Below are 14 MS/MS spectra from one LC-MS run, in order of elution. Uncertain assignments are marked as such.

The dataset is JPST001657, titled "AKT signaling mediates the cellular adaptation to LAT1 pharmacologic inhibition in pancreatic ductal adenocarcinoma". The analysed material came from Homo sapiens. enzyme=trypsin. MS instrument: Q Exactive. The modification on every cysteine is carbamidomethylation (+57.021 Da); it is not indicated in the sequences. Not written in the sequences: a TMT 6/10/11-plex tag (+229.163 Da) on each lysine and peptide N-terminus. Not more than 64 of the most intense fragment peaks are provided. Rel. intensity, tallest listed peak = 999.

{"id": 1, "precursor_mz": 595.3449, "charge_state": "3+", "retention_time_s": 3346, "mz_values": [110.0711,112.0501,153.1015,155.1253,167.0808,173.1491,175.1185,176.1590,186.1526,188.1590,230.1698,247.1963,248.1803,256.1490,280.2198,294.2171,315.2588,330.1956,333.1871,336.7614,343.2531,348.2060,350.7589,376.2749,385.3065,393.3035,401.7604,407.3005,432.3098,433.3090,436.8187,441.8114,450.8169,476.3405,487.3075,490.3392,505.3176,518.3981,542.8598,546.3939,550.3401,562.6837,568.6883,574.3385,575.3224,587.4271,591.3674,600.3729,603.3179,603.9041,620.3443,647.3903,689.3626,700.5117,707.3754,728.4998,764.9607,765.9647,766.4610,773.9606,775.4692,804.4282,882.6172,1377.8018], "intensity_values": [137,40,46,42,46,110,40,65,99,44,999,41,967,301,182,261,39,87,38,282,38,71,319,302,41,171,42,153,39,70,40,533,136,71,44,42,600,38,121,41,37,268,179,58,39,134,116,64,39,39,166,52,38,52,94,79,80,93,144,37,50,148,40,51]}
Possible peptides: {"KLLSPS[+79.9663]N[+0.9840]EK": "probable"}
Theoretical neutral mass: 1783.0101 Da
Error: +1.5 ppm
Intensity explained: 48%
Cleavages seen: 7 of 8
Peak annotations: y1 +K 376.2749, y2 +E 505.3176, y3 +N[+0.9840] 620.3443, b1 +K 587.4271, b1++ 294.2171, b2 +L 700.5117, b2++ 350.7589, b3++ +L 407.3005, b4++ +S 450.8169, y2-H2O 487.3075, y3-NH3 603.3179, y4-H3PO4 689.3626, b4-H2O 882.6172, b4-H2O++ 441.8114, b5-H2O++ 490.3392, b7-H3PO4++ 591.3674, precursor-H3PO4+++ 562.6837, cleaved tag 230.1698

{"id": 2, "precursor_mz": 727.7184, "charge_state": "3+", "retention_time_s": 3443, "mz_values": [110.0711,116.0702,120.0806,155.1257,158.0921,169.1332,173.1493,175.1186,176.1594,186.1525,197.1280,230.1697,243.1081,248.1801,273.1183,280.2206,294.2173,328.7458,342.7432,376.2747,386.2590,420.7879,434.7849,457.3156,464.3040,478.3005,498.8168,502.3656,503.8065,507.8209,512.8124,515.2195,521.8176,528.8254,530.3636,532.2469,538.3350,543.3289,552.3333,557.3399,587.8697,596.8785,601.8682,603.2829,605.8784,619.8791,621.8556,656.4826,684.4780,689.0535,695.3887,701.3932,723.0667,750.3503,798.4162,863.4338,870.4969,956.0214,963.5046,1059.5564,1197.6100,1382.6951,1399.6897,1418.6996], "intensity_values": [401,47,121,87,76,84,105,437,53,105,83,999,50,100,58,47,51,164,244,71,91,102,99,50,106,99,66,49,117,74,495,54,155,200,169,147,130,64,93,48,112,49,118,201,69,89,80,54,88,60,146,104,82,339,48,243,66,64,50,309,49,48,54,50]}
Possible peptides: {"PKPSSS[+79.9663]PVIFAGGQDR": "confident"}
Theoretical neutral mass: 2180.1397 Da
Error: -2.9 ppm
Intensity explained: 50%
Cleavages seen: 9 of 15
Peak annotations: y1 +R 175.1186, y5 532.2469, y6 +A 603.2829, y7 +F 750.3503, y8 +I 863.4338, y10 +PV 1059.5564, b2 +PK 684.4780, b2++ 342.7432, b4++ +PS 434.7849, b5++ +S 478.3005, y1-NH3 158.0921, y2-NH3 273.1183, y5-NH3 515.2195, y14-H3PO4 1399.6897, b6-H3PO4++ 512.8124, a2 656.4826, GGQ internal 243.1081, imm(F) 120.0806, cleaved tag 230.1697

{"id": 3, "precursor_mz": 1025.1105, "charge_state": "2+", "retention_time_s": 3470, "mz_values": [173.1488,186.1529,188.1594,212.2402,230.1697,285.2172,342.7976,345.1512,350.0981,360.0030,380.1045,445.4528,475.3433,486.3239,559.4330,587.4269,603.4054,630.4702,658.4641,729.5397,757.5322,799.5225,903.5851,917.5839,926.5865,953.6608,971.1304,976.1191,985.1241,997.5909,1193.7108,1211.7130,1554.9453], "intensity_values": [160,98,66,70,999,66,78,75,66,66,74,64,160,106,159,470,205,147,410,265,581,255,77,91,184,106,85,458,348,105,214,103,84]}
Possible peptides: {"KAVPVES[+79.9663]PVQKV as its M+1 isotope": "confident"}
Theoretical neutral mass: 2047.2051 Da
Intensity explained: 64%
Cleavages seen: 7 of 11
Peak annotations: y2 +KV 475.3433, y3 +Q 603.4054, y5 +PV 799.5225, b1 +K 587.4269, b2 +A 658.4641, b3 +V 757.5322, b5 +PV 953.6608, y7-H3PO4 997.5909, y9-H3PO4 1193.7108, a1 559.4330, a2 630.4702, a3 729.5397, QK internal 486.3239, cleaved tag 230.1697

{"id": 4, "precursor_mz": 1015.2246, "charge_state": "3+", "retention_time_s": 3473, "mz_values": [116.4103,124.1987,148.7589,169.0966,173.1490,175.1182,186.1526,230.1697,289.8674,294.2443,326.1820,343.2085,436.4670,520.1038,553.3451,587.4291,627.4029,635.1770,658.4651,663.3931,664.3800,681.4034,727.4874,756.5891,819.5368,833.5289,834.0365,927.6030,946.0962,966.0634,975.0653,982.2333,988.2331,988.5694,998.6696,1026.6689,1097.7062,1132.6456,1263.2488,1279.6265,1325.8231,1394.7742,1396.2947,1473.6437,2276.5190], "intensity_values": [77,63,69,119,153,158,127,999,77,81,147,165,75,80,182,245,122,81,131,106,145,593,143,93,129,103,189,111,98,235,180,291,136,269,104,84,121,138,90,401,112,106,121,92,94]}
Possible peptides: {"KAS[+79.9663]LSVAGPGKPQEEDQPLPAR as its M+1 isotope": "likely", "KASLS[+79.9663]VAGPGKPQEEDQPLPAR as its M+1 isotope": "unlikely"}
Same sequence; the site is what is uncertain.
Peak annotations (first sequence): y1 +R 175.1182, y3 +PA 343.2085, y5 +PL 553.3451, y6 +Q 681.4034, y11 1279.6265, b1 +K 587.4291, b2 +A 658.4651, y3-NH3 326.1820, y6-NH3 664.3800, b3-H3PO4 727.4874, b5-H3PO4 927.6030, b6-H3PO4 1026.6689, b7-H3PO4 1097.7062, b11-H3PO4++ 833.5289, b13-H3PO4++ 946.0962, b16-H3PO4++ 1132.6456, precursor-H3PO4+++ 982.2333, PA internal 169.0966, cleaved tag 230.1697, b11-H3PO4++ 13C 834.0365

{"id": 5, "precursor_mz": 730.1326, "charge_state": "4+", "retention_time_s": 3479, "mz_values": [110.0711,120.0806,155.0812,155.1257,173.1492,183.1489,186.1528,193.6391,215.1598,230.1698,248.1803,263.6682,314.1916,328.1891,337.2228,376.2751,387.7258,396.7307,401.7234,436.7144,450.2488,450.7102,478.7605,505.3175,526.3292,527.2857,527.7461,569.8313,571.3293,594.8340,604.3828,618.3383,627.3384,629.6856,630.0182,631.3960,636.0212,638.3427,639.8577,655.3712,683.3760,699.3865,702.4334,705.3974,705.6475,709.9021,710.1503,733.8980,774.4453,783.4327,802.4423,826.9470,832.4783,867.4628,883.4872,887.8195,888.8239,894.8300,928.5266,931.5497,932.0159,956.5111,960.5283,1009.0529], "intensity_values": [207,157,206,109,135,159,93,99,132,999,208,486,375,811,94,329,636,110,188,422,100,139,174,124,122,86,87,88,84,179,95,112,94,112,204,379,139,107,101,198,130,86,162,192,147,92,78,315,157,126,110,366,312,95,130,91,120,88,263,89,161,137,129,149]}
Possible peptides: {"RAS[+79.9663]EFPGPLSVTSHGRPEAPGTK as its M+1 isotope": "confident"}
Theoretical neutral mass: 2915.5061 Da
Intensity explained: 58%
Cleavages seen: 15 of 22
Peak annotations: y1 +K 376.2751, y4 +PGT 631.3960, y5 +A 702.4334, y7 +PE 928.5266, y9++ +GR 571.3293, y10++ +H 639.8577, y11++ +S 683.3760, y12++ +T 733.8980, y13++ +V 783.4327, y14++ +S 826.9470, y15++ +L 883.4872, y16++ +P 932.0159, y17++ +G 960.5283, y18++ +P 1009.0529, b1++ +R 193.6391, b5++ 450.7102, b7++ +PG 527.7461, b3-H3PO4 526.3292, b3-H3PO4++ 263.6682, b4-H3PO4 655.3712, b4-H3PO4++ 328.1891, b5-H3PO4 802.4423, b5-H3PO4++ 401.7234, b6-H3PO4++ 450.2488, b7-H3PO4 956.5111, b7-H3PO4++ 478.7605, b8-H3PO4++ 527.2857, b10-H3PO4++ 627.3384, PG internal 155.0812, imm(H) 110.0711, imm(F) 120.0806, cleaved tag 230.1698

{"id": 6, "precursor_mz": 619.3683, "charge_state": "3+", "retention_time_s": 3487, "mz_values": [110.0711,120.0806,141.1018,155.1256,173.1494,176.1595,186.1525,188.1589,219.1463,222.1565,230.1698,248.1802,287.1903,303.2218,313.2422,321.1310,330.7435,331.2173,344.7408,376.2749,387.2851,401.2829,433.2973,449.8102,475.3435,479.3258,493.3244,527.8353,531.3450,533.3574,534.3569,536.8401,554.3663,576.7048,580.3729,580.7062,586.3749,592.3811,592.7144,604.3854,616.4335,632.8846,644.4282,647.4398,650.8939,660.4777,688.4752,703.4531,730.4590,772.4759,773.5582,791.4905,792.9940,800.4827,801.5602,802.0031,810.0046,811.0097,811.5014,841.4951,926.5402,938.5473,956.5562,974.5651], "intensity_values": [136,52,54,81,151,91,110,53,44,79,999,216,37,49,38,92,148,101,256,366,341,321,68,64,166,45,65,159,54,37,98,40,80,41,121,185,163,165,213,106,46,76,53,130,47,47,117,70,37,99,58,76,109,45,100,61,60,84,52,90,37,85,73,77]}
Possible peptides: {"TKLPSS[+79.9663]VEVK as its M+1 isotope": "probable"}
Theoretical neutral mass: 1854.0836 Da
Intensity explained: 46%
Cleavages seen: 9 of 9
Peak annotations: y1 +K 376.2749, y2 +V 475.3435, y3 +E 604.3854, y4 +V 703.4531, b1 +T 331.2173, b2 +K 688.4752, b2++ 344.7408, b3 +L 801.5602, b3++ 401.2829, b4++ +P 449.8102, b5++ +S 493.3244, y5-H3PO4 772.4759, y7-H3PO4 956.5562, b6-H3PO4++ 527.8353, a1 303.2218, a2 660.4777, a3 773.5582, precursor-H3PO4+++ 586.3749, cleaved tag 230.1698

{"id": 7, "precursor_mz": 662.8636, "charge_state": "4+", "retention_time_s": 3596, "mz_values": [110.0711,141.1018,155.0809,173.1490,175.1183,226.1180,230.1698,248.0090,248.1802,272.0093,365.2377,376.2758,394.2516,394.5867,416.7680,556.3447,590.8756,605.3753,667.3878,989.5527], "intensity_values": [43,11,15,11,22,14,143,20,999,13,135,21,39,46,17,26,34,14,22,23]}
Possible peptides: {"KTSGPLS[+79.9663]PPTGPPGPAPAGPAVR as its M+1 isotope": "possible"}
Peak annotations: y1 +R 175.1183, y7 667.3878, y11 989.5527, b4++ 416.7680, b7-H3PO4++ 556.3447, cleaved tag 230.1698

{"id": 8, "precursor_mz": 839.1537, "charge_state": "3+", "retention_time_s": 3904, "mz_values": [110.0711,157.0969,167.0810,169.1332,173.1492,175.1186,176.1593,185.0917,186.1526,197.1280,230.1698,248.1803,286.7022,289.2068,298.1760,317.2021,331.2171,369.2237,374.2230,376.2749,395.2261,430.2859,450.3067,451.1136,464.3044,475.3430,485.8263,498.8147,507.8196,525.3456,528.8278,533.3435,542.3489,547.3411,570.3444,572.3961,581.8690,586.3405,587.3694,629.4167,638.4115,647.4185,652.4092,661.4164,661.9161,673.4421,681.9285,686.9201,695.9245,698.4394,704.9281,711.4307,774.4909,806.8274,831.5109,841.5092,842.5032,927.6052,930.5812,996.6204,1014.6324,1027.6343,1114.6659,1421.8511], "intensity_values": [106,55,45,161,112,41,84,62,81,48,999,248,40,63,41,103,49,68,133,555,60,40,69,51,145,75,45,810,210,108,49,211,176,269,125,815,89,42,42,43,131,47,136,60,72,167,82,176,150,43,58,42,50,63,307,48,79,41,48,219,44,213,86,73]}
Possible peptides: {"SGPVKS[+79.9663]PPLSPVGTTPVK": "confident"}
Theoretical neutral mass: 2514.4431 Da
Error: -1.5 ppm
Intensity explained: 70%
Cleavages seen: 14 of 17
Peak annotations: y1 +K 376.2749, y2 +V 475.3430, y3 +P 572.3961, y3++ 286.7022, y4 +T 673.4421, y5 +T 774.4909, y6 +G 831.5109, y7 +V 930.5812, y8 +P 1027.6343, y9 +S 1114.6659, y12 +PPL 1421.8511, y12++ 711.4307, b1 +S 317.2021, b2 +G 374.2230, b4 +PV 570.3444, b5 +K 927.6052, b5++ 464.3044, b6-H3PO4 996.6204, b6-H3PO4++ 498.8147, b7-H3PO4++ 547.3411, b9-H3PO4++ 652.4092, b10-H3PO4++ 695.9245, a1 289.2068, a4 542.3489, VG internal 157.0969, SP-H2O internal 167.0810, PV-CO internal 169.1332, SP internal 185.0917, PV internal 197.1280, PLS internal 298.1760, PPLS internal 395.2261, cleaved tag 230.1698

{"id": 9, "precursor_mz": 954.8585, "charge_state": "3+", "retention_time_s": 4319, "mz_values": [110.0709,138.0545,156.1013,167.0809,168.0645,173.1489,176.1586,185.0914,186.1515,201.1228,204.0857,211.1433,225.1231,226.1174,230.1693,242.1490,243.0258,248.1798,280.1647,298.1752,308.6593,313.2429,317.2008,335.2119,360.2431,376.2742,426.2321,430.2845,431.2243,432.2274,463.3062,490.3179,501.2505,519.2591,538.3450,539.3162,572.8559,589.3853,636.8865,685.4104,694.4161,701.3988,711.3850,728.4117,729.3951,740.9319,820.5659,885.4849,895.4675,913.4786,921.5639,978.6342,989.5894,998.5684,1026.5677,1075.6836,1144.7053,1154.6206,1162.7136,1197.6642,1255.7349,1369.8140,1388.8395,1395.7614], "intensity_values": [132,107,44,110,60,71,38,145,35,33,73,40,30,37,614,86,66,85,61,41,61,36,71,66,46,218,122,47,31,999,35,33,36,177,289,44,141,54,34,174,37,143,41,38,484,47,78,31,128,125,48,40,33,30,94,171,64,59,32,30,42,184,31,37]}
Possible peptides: {"SN[+0.9840]SPLPS[+79.9663]IQLQPQSPSASKK": "probable"}
Theoretical neutral mass: 2861.5508 Da
Error: +1.0 ppm
Intensity explained: 70%
Cleavages seen: 10 of 19
Peak annotations: y1 +K 376.2742, y3 +SK 820.5659, y5 +SA 978.6342, y6 +P 1075.6836, y6++ 538.3450, y7 +S 1162.7136, y9++ +PQ 694.4161, b1 +S 317.2008, b2 +N[+0.9840] 432.2274, b3 +S 519.2591, b5 +PL 729.3951, y7-H2O 1144.7053, y7-H2O++ 572.8559, y8-H2O++ 636.8865, y9-H2O 1369.8140, y9-H2O++ 685.4104, b3-H2O 501.2505, b5-H2O 711.3850, b7-H3PO4 895.4675, a5 701.3988, SP-H2O internal 167.0809, SP internal 185.0914, PL internal 211.1433, QP internal 226.1174, IQ internal 242.1490, SPL-H2O internal 280.1647, SPL internal 298.1752, cleaved tag 230.1693

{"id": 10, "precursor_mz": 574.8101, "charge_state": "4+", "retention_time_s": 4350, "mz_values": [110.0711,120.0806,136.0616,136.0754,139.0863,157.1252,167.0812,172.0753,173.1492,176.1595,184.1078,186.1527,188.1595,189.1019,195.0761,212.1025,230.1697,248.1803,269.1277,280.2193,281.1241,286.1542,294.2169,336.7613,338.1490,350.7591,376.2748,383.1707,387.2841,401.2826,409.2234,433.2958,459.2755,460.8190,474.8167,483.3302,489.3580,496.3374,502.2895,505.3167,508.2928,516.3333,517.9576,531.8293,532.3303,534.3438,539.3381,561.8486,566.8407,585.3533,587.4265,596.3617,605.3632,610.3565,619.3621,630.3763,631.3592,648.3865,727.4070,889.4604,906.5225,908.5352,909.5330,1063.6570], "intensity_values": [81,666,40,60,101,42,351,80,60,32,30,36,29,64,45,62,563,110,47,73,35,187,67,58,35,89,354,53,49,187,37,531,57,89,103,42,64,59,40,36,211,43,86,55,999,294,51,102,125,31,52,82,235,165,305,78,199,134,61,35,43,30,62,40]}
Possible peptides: {"KLTFDS[+79.9663]SFSPNTGK": "likely", "KLTFDSSFS[+79.9663]PNTGK": "unlikely", "KLTFDSS[+79.9663]FSPNTGK": "unlikely"}
Same sequence; the site is what is uncertain.
Peak annotations (first sequence): y1 +K 376.2748, y2 +G 433.2958, y3 +T 534.3438, y4 +N 648.3865, b1 +K 587.4265, b1++ 294.2169, b2++ +L 350.7591, b3++ +T 401.2826, b4++ +F 474.8167, b5 +D 1063.6570, b5++ 532.3303, y3-H2O 516.3333, y4-H2O 630.3763, y4-NH3 631.3592, b6-H3PO4++ 566.8407, b7-H3PO4++ 610.3565, b9-H3PO4++ 727.4070, PN-CO internal 184.1078, PN internal 212.1025, imm(F) 120.0806, cleaved tag 230.1697

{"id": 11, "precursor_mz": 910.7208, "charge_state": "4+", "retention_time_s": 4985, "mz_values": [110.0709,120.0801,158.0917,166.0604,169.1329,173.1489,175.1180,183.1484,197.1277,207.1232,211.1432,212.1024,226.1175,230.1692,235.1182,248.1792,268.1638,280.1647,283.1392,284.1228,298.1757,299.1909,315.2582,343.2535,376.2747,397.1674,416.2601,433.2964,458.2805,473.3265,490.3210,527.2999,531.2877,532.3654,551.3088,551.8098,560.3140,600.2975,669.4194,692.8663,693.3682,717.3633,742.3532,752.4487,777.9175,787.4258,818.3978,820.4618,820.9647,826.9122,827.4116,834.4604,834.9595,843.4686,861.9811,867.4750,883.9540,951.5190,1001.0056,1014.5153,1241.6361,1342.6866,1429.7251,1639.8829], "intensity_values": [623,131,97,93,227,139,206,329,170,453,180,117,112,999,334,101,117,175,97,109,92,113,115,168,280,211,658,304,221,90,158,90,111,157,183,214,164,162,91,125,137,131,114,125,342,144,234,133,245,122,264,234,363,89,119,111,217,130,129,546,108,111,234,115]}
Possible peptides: {"LDS[+79.9663]CGKPGELGLPHPLSTGGLPVASEDGALR as its M+1 isotope": "confident"}
Theoretical neutral mass: 3637.8581 Da
Intensity explained: 56%
Cleavages seen: 12 of 30
Peak annotations: y1 +R 175.1180, y4 +GAL 416.2601, y5 +D 531.2877, y8 +ASE 818.3978, y10 +PV 1014.5153, y13 +GGL 1241.6361, y14 +T 1342.6866, y15 +S 1429.7251, b1 +L 343.2535, b2 +D 458.2805, b6++ 600.2975, b11++ 826.9122, y1-NH3 158.0917, b3-H3PO4 527.2999, b6-H3PO4++ 551.3088, b9-H3PO4++ 692.8663, b11-H3PO4++ 777.9175, b12-H3PO4++ 834.4604, b14-H3PO4++ 951.5190, a1 315.2582, GLP internal 268.1638, PLS-H2O internal 280.1647, PGE internal 284.1228, PLS internal 298.1757, imm(H) 110.0709, cleaved tag 230.1692, b6-H3PO4++ 13C 551.8098, b9-H3PO4++ 13C 693.3682, b11++ 13C 827.4116, b12-H3PO4++ 13C 834.9595

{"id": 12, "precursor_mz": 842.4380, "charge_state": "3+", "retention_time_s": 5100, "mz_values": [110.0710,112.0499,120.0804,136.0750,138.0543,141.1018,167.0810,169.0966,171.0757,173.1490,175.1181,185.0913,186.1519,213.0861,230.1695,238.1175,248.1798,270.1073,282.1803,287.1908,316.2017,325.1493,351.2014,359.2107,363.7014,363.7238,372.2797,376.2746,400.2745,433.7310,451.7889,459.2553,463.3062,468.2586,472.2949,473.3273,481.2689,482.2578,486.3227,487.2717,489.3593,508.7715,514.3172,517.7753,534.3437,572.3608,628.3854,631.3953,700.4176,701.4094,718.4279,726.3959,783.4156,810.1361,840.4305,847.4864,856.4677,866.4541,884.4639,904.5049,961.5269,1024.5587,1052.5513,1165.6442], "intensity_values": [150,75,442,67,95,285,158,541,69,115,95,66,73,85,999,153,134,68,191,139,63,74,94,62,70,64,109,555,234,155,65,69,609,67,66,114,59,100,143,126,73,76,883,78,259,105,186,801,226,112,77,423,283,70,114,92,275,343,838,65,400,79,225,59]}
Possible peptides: {"GLNPDGTPALSTLGGFS[+79.9663]PASK": "confident"}
Theoretical neutral mass: 2524.2980 Da
Error: -2.3 ppm
Intensity explained: 75%
Cleavages seen: 12 of 20
Peak annotations: y1 +K 376.2746, y2 +S 463.3062, y3 +A 534.3437, y4 +P 631.3953, y4++ 316.2017, b1 +G 287.1908, b2 +L 400.2745, b3 +N 514.3172, b5 +PD 726.3959, b6 +G 783.4156, b7 +T 884.4639, b9 +PA 1052.5513, b10 +L 1165.6442, y5-H3PO4 700.4176, y6-H3PO4 847.4864, y7-H3PO4 904.5049, y8-H3PO4 961.5269, y8-H3PO4++ 481.2689, b7-H2O 866.4541, a2 372.2797, a3 486.3227, a7 856.4677, a9 1024.5587, PA-CO internal 141.1018, PA internal 169.0966, PD-CO internal 185.0913, PD internal 213.0861, PDG internal 270.1073, PAL internal 282.1803, imm(F) 120.0804, cleaved tag 230.1695

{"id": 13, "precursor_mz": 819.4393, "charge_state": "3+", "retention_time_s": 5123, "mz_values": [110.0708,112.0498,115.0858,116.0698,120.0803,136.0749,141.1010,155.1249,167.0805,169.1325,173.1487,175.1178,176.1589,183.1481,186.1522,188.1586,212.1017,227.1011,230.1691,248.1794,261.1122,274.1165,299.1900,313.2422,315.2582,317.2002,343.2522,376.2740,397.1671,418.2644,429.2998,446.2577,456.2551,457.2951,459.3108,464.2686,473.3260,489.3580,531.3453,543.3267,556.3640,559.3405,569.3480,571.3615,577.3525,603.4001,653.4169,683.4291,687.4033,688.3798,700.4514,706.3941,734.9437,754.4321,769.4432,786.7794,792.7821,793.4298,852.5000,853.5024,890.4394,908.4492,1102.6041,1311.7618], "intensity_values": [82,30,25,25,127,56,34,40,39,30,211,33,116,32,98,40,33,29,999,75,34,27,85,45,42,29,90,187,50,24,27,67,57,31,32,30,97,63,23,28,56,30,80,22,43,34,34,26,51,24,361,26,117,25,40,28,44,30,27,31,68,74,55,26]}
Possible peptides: {"SFLES[+79.9663]N[+0.9840]YFTKPNLK": "probable"}
Theoretical neutral mass: 2455.3009 Da
Error: -2.0 ppm
Intensity explained: 53%
Cleavages seen: 10 of 13
Peak annotations: y1 +K 376.2740, y2 +L 489.3580, y3 +N 603.4001, y4 +P 700.4514, y7++ +FTK 653.4169, y8++ +Y 734.9437, b1 +S 317.2002, b2 +F 464.2686, b3 +L 577.3525, b4 +E 706.3941, y4-NH3 683.4291, b2-H2O 446.2577, b3-H2O 559.3405, b4-H2O 688.3798, b6-H3PO4 890.4394, precursor-H3PO4+++ 786.7794, TKP internal 556.3640, YFTK internal 769.4432, imm(F) 120.0803, imm(Y) 136.0749, cleaved tag 230.1691

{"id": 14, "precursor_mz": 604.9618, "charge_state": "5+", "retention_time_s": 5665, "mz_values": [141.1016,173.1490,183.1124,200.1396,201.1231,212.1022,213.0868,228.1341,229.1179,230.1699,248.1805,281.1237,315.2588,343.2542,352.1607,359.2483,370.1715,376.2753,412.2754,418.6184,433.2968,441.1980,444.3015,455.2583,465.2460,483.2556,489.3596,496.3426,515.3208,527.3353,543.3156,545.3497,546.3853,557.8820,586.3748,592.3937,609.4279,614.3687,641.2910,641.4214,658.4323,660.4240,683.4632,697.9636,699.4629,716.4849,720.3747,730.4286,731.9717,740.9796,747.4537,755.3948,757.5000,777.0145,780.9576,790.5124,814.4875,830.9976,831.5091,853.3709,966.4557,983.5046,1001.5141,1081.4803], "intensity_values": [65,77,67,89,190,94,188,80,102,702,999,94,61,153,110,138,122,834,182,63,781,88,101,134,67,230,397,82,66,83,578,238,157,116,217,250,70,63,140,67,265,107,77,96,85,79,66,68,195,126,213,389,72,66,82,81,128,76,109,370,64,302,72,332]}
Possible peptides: {"TITLVKS[+79.9663]PISVPGGSALISNLGK as its M+1 isotope": "confident"}
Theoretical neutral mass: 3018.7703 Da
Intensity explained: 42%
Cleavages seen: 10 of 22
Peak annotations: y1 +K 376.2753, y2 +G 433.2968, y3 +L 546.3853, y4 +N 660.4240, y5 +S 747.4537, b2 +TI 444.3015, b3 +T 545.3497, b4 +L 658.4323, b5 +V 757.5000, b6++ +K 557.8820, y1-NH3 359.2483, y5-NH3 730.4286, y11-H2O++ 614.3687, b3-H2O 527.3353, b7-H3PO4++ 592.3937, b10-H3PO4++ 740.9796, b10-H2O++ 780.9576, b11-H3PO4++ 790.5124, PGG internal 212.1022, PGGSA internal 370.1715, PGGSAL internal 483.2556, cleaved tag 230.1699